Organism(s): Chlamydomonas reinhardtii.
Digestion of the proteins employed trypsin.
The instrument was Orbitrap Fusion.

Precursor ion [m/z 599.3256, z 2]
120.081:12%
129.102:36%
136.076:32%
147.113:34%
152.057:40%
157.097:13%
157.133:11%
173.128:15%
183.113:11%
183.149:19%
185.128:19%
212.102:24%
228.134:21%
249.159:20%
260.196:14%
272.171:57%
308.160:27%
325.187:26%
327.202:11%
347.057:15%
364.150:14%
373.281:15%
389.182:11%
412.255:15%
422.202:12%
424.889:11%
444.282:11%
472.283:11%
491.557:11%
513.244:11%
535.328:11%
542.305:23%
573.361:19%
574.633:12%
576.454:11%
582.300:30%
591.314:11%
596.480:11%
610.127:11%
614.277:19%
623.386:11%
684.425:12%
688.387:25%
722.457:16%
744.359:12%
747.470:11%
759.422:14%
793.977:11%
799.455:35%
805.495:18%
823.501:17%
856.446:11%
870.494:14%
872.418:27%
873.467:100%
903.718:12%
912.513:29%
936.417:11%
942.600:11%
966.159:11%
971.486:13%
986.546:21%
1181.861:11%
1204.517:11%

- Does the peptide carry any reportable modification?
  None.

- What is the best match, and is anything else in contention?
  NPINADAELIK
Match probability: 0.99

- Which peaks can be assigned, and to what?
  873.47: y8, 129.10: y1-H2O, 147.11: y1, 308.16: b3-NH3, 325.19: b3, 688.39: y6, 212.10: b2, 542.31: y10^2, 986.55: y9, 573.36: y5, 373.28: y3, 759.42: y7, 260.20: y2, 422.20: b4-NH3, 856.45: y8-NH3
Probable second peptide in the scan: VGAVAPEDVVIK (2+), giving 157.10: b2, 228.13: b3, 327.20: b4, 799.46: y7, 870.49: y8